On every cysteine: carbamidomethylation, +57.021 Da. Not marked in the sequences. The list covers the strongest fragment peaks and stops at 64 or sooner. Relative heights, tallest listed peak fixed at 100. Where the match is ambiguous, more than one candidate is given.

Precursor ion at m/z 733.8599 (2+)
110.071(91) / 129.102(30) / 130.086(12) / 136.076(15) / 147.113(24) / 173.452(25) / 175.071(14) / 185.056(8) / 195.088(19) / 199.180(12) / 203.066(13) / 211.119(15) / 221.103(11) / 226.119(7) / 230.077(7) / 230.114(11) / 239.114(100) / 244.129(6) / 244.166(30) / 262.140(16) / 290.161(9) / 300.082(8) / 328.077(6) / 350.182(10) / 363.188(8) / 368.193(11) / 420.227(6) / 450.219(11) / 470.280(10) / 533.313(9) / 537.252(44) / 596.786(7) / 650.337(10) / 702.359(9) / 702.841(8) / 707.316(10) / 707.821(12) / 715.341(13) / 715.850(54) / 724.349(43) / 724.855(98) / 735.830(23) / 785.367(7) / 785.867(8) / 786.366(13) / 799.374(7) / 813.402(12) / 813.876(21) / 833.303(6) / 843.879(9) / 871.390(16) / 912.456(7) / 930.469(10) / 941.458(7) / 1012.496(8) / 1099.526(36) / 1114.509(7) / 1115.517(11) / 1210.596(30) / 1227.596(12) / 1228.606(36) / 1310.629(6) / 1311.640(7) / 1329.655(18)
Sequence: not identified

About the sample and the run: The study covers Sulfurospirillum multivorans and Sulfurospirillum cavolei NBRC 109482. Recorded for this sample: material: cells; extract: crude extract, short SDS gel cleanup. Protease: trypsin. Tandem mass spectra were obtained on Orbitrap Fusion by means of HCD fragmentation.